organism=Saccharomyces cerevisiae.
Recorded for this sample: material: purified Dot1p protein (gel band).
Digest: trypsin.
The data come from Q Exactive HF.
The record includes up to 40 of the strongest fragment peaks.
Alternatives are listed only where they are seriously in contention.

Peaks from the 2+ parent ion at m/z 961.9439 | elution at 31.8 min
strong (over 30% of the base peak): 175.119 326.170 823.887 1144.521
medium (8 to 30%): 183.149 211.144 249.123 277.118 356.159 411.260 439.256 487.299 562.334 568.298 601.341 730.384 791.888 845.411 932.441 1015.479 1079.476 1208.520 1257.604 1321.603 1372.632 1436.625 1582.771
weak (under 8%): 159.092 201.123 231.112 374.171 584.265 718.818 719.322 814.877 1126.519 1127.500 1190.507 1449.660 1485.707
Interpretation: EFPLDIEM[+15.9949]SDENPSKR
Probability: 99%
PTMs: oxidation on M8 | Calculated mass: 1921.8728 Da | Mass error: +0.3 ppm | Explained intensity: 91% | Backbone bonds with an ion: 12 of 15 | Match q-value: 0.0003 | Taxon: Saccharomyces cerevisiae | Measured neutral mass: 1921.873 Da | Residues the ladder does not order: E1-F2, P13-K15
Fragment matches: 175.12 y1 | 183.15 int. PL-CO | 211.14 int. PL | 249.12 a2 | 277.12 b2 | 326.17 int. PLD | 356.16 b3-H2O | 374.17 b3 | 439.26 int. PLDI | 487.30 y4 | 568.30 int. PLDIE | 584.27 b5-H2O | 601.34 y5 | 718.82 y12²⁺ | 719.32 y12²⁺ isotope | 730.38 y6 | 791.89 y14-CH4SO²⁺ | 814.88 y14-H2O²⁺ | 823.89 y14²⁺ | 845.41 y7 | 932.44 y8 | 1015.48 y9-CH4SO | 1079.48 y9 | 1144.52 y10-CH4SO | 1190.51 y10-H2O | 1208.52 y10 | 1257.60 y11-CH4SO | 1321.60 y11 | 1372.63 y12-CH4SO | 1436.63 y12 | 1485.71 y13-CH4SO | 1582.77 y14-CH4SO